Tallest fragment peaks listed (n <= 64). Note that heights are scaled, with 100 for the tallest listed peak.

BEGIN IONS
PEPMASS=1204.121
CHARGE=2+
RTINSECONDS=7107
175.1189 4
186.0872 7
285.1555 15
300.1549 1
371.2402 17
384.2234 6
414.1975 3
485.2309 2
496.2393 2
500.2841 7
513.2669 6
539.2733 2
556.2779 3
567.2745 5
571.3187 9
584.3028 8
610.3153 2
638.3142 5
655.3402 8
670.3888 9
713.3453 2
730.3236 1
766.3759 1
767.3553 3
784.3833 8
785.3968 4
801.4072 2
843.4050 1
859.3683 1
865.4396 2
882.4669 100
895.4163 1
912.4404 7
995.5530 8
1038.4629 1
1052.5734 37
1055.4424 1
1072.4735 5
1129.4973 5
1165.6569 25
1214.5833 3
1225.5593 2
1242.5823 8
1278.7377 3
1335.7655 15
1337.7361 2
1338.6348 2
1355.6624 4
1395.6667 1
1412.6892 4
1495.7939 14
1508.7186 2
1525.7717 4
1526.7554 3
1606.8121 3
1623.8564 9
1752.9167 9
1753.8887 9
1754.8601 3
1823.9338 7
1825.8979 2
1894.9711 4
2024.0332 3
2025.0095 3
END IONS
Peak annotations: y8 882.4669, y10 1052.5734, y11 1165.6569, y3 371.2402, b3 285.1555, y13 1335.7655, y14 1495.7939, y15 1623.8564, y6 670.3888, y5 571.3187, y9 995.5530, b8 784.3833, b6 584.3028, b7 655.3402, b12 1242.5823, b9 912.4404, y4 500.2841, b2 186.0872, y17 1823.9338, b5 513.2669, b4 384.2234, b7-NH3 638.3142, b10 1072.4735, b11 1129.4973, b6-NH3 567.2745, b14 1412.6892, b13 1355.6624, b15 1525.7717, y1 175.1189, y18 1894.9711, y12 1278.7377, a12 1214.5833, y15-NH3 1606.8121, b8-NH3 767.3553, b12-NH3 1225.5593, b5-NH3 496.2393, b13-NH3 1338.6348, y8-NH3 865.4396, b9-NH3 895.4163, internal-VEA 300.1549, b10-NH3 1055.4424, b14-NH3 1395.6667, b8-H2O 766.3759
Peptide candidates:
* ANVVEAAEQC(cam)GILGIPDVAEPVR	98%
Molecular formula: C103H171N29O35S; Calculated mass: 2406.2213 Da; Matched intensity: 87%; Bond coverage: 19 of 22; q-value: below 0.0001

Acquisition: The peptides result from digestion with trypsin. Data were collected with HCD fragmentation on Orbitrap Exploris 480.